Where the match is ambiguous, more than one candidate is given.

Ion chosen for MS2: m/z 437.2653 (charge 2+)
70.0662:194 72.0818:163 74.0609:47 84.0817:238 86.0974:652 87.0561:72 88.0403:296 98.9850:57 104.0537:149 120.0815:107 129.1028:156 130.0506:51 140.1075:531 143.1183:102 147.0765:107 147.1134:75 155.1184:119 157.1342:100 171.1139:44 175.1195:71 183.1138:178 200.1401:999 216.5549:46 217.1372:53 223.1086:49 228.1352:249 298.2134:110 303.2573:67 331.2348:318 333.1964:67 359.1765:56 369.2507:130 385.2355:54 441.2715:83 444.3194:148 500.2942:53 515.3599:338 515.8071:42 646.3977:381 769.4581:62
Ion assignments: 147.11 is y1 | 331.23 is y2 | 444.32 is y3 | 515.36 is y4 | 646.40 is y5 | 228.14 is b2 | 359.18 is b3 | 129.10 is y1-H2O | 87.06 is a1 | 200.14 is a2 | 298.21 is internal-LK[Propionyl] | 369.25 is internal-ALK[Propionyl] | 500.29 is internal-MALK[Propionyl] | 84.08 is K-NH3 immonium | 86.10 is L/I immonium | 104.05 is M immonium
Likeliest peptide: NLMALK[Propionyl]K
Certainty: 90%
Calculated mass: 872.5154 Da
Precursor mass error: +0.8 ppm
Share of listed intensity explained: 61%
Bond coverage: 5 of 6
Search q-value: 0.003
Protein: Palmitoyl-protein thioesterase 1 (PPT1, P50897)
Taxon: Homo sapiens
Measured neutral mass: 872.516 Da

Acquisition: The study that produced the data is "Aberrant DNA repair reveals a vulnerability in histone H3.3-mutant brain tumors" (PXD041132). The sample under study is from Homo sapiens. The proteins had been digested by trypsin. Mass spectrometer: Q Exactive HF. Fragmentation method: HCD.